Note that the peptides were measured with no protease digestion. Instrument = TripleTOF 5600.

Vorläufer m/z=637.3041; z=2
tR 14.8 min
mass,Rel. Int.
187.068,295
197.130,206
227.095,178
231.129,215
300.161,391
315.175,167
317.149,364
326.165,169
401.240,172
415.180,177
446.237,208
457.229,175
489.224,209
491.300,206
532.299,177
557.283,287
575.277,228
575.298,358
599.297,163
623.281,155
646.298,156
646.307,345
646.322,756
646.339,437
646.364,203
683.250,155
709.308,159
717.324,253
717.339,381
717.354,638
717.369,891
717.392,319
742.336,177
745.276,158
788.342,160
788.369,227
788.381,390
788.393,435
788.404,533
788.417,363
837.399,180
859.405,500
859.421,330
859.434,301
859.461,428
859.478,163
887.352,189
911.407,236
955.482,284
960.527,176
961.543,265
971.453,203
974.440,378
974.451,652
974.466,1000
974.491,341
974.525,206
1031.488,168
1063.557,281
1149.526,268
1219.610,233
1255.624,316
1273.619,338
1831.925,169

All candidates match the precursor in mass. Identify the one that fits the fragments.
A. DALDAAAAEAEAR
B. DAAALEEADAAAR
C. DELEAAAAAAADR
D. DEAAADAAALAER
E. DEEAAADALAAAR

A, which is DALDAAAAEAEAR. Count of matched b and y ions: 10 for A, 1 for B, 0 for C, 0 for D and 0 for E.

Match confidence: near certain
Assignments: 446.237 is y4, 575.277 is y5, 646.322 is y6, 717.354 is y7, 788.393 is y8, 859.421 is y9, 974.451 is y10, 187.068 is b2, 300.161 is b3, 415.180 is b4